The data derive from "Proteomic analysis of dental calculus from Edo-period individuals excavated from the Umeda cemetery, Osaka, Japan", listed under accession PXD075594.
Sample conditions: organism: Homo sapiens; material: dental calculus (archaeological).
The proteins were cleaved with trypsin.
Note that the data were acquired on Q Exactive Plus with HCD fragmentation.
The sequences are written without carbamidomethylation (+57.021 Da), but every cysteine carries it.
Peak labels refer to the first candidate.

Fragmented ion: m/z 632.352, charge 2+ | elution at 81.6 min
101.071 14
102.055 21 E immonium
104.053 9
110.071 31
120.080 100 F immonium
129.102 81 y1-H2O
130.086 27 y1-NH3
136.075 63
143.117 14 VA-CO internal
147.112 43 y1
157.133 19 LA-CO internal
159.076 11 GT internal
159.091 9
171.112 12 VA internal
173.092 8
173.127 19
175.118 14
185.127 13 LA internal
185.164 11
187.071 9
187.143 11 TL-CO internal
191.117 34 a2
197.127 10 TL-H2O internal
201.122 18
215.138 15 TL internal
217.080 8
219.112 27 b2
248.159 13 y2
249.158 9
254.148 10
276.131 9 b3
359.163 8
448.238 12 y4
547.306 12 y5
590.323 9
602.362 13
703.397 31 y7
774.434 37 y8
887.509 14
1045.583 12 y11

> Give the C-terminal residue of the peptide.
K, lysine.

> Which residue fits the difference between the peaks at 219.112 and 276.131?
The two peaks differ by 57.019; this matches glycine (G), residue mass 57.021.

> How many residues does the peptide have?
13 residues.

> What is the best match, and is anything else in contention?
1) FAGTLAGVVAETK 0.99

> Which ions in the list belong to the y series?
y1, y2, y4, y5, y7, y8 and y11.